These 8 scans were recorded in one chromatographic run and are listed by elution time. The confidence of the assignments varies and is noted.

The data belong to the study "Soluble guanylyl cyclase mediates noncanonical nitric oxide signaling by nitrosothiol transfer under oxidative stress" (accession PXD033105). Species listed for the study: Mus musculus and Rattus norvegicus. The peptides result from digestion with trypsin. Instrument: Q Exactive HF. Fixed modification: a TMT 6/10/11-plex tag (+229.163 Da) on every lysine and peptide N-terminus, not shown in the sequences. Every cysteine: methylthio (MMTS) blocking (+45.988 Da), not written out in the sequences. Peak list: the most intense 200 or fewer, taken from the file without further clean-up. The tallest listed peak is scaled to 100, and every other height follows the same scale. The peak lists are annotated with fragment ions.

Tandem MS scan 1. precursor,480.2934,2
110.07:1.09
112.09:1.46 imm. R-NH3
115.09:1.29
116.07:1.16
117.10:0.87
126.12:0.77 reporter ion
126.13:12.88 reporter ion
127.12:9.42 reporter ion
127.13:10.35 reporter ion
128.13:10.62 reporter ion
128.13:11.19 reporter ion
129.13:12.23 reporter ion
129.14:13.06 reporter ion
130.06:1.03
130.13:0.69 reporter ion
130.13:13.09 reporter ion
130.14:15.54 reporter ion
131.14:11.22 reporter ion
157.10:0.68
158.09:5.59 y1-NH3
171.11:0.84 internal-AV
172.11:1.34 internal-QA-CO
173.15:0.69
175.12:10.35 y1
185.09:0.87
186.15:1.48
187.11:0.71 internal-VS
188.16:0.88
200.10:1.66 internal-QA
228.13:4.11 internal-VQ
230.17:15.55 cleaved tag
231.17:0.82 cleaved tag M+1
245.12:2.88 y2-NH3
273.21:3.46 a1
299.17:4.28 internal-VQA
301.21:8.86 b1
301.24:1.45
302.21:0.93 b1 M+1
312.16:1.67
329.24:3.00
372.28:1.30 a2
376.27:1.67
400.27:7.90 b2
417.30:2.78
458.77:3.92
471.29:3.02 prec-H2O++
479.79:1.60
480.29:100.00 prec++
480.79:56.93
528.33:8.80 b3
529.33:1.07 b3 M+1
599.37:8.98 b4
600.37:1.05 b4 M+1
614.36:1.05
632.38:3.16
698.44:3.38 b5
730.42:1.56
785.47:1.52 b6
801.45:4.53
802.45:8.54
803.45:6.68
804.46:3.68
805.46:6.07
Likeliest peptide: AVQAVSR
Confidence in the match: 80%

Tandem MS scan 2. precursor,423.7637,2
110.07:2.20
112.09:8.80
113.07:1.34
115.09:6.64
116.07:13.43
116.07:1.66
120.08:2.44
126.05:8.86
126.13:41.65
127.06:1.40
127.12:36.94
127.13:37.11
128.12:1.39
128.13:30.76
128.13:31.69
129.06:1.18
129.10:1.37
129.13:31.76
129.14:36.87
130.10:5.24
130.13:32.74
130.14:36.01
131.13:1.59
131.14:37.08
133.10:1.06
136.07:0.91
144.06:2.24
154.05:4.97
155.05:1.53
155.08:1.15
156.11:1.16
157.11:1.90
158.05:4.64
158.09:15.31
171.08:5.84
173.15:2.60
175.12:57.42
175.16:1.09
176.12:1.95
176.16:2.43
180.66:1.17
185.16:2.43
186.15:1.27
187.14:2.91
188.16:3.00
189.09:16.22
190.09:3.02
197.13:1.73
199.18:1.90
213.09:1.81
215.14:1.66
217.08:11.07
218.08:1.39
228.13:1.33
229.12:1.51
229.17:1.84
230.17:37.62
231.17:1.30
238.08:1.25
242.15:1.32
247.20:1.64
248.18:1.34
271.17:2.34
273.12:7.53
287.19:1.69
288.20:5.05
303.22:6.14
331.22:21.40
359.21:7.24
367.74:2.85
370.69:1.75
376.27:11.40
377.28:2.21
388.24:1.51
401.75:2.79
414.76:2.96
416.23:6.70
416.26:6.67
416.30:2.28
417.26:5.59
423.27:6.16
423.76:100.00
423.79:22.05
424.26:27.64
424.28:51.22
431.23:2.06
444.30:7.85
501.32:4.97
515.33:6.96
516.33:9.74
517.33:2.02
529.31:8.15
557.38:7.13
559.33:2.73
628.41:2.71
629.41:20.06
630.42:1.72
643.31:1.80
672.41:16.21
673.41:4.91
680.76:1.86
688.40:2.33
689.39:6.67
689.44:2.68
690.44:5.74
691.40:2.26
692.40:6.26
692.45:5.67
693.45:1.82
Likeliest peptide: not identified

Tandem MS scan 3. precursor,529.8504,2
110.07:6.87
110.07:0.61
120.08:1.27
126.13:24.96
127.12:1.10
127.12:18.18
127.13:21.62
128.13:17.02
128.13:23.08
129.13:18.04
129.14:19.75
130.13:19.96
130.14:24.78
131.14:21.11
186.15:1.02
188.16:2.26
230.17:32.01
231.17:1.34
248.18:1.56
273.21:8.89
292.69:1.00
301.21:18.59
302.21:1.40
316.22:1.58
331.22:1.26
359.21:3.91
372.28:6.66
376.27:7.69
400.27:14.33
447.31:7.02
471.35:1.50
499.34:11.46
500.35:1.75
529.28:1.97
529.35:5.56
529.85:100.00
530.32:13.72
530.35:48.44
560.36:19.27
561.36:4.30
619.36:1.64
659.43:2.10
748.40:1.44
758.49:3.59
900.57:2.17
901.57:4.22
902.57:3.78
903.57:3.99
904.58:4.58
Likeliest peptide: not identified

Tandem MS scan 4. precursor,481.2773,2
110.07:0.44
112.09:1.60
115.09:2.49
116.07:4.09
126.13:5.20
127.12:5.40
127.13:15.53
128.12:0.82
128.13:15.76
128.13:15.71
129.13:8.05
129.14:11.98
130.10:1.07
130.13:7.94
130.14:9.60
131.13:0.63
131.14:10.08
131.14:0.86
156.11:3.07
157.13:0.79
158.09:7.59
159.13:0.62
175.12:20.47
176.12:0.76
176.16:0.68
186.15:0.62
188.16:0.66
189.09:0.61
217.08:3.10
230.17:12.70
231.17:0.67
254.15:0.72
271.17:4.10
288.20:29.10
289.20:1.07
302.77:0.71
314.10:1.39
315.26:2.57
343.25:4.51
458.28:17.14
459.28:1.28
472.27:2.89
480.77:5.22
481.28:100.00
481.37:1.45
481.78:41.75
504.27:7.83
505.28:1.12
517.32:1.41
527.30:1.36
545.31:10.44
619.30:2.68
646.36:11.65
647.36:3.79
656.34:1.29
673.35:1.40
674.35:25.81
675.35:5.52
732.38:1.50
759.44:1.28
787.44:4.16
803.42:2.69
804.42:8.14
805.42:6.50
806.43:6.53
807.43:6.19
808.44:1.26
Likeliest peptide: no peptide assigned

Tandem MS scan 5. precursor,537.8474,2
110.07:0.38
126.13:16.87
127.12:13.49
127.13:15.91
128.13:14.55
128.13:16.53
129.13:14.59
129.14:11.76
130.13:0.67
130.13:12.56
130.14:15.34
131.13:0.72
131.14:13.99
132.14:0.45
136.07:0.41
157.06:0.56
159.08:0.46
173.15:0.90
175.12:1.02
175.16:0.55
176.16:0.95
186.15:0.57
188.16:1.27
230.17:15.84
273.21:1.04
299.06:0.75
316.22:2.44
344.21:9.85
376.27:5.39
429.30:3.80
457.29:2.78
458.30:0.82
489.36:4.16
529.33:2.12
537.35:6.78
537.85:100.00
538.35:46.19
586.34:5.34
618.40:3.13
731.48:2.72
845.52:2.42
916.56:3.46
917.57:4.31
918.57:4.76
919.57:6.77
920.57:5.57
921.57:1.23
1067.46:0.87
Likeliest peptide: not identified

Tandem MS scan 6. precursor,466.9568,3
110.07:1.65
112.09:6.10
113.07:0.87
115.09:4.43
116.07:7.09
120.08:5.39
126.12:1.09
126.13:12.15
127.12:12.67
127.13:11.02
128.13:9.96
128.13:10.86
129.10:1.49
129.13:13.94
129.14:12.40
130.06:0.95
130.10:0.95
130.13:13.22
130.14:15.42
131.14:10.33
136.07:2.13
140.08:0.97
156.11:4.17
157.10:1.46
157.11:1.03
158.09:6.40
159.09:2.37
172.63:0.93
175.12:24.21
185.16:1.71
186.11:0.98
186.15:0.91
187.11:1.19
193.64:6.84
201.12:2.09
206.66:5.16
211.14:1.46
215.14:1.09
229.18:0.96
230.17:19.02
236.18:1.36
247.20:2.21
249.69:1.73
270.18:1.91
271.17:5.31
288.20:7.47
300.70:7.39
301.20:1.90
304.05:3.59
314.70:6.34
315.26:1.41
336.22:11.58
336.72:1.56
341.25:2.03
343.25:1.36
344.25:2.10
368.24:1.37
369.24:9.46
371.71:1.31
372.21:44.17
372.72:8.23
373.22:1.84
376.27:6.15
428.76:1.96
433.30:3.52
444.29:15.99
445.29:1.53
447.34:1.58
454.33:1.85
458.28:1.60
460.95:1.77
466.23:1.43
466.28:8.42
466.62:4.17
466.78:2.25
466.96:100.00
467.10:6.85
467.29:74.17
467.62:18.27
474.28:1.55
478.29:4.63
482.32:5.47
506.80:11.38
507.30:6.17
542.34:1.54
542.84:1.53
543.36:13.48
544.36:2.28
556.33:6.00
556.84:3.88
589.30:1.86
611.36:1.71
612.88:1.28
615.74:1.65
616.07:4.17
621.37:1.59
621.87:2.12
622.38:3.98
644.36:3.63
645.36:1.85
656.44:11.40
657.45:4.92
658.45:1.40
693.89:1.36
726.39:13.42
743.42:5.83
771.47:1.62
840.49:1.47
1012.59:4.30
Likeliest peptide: no peptide assigned

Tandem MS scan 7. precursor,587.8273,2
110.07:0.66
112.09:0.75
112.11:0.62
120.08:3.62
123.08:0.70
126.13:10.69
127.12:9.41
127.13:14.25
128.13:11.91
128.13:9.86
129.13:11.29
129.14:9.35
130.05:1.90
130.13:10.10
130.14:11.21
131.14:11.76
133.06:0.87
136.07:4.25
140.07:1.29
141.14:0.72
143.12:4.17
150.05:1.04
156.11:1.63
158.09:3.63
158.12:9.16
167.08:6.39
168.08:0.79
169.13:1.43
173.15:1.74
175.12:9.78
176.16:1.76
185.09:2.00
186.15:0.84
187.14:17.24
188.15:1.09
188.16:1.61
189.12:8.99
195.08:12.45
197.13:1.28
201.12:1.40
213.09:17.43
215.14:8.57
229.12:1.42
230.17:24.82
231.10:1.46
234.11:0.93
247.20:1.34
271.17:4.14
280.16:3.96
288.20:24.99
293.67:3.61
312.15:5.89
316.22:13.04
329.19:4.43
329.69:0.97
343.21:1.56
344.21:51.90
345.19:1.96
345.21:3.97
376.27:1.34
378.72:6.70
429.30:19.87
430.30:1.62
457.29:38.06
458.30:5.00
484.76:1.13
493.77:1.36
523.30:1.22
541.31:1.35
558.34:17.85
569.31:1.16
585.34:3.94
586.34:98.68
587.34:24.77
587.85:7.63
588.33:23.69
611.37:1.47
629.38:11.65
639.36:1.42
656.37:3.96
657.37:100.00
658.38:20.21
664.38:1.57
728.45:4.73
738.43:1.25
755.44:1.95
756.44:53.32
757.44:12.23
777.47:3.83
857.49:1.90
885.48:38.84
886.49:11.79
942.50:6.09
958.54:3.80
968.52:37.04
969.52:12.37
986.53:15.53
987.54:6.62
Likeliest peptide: no confident match

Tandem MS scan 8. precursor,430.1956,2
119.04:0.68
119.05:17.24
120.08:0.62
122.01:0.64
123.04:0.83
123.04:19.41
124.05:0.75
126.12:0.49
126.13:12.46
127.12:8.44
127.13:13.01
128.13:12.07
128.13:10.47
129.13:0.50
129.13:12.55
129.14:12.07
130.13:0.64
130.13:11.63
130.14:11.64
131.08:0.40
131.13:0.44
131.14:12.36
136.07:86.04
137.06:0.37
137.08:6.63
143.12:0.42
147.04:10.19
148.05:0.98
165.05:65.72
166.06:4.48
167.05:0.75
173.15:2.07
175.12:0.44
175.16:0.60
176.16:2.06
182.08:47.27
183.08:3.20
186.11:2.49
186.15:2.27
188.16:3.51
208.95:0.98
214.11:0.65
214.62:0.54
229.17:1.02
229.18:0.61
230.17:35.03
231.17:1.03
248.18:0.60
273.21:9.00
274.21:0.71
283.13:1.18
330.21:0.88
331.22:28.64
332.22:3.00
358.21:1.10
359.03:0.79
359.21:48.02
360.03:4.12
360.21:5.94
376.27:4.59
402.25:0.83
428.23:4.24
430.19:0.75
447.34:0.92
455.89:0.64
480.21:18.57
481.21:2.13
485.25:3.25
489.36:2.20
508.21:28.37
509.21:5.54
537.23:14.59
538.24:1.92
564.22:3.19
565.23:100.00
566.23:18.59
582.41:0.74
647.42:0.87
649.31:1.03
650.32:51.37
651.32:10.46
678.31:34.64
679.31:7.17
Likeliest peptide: no reliable match